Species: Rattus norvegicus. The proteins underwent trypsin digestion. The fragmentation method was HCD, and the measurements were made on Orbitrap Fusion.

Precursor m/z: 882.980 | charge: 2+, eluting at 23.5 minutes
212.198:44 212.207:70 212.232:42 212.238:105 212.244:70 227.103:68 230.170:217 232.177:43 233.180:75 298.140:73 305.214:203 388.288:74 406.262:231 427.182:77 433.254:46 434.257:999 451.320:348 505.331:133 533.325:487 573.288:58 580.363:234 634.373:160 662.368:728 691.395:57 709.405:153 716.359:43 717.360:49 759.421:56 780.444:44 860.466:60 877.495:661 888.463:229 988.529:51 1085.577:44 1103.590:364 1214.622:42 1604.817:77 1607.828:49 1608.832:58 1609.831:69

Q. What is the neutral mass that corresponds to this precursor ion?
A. In daltons, 1763.945, from (m/z − 1.00728) × 2.

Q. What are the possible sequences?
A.
#1 [TMTpro]-EVEPEPAEEK[TMTpro], 99%

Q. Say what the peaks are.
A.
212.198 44 ?
212.207 70 ?
212.232 42 ?
212.238 105 ?
212.244 70 ?
227.103 68 int(EP)
230.170 217 ?
232.177 43 ?
233.180 75 ?
298.140 73 int(EPA)
305.214 203 cleaved tag
388.288 74 ?
406.262 231 a1
427.182 77 int(EPAE)
433.254 46 ?
434.257 999 b1
451.320 348 y1
505.331 133 a2
533.325 487 b2
573.288 58 ?
580.363 234 y2
634.373 160 a3
662.368 728 b3
691.395 57 y3-H2O
709.405 153 y3
716.359 43 ?
717.360 49 ?
759.421 56 b4
780.444 44 y4
860.466 60 y5-NH3
877.495 661 y5
888.463 229 b5
988.529 51 y6-H2O
1085.577 44 y7-H2O
1103.590 364 y7
1214.622 42 y8-H2O
1604.817 77 ?
1607.828 49 ?
1608.832 58 ?
1609.831 69 ?

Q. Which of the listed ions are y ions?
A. y1, y2, y3, y4, y5 and y7.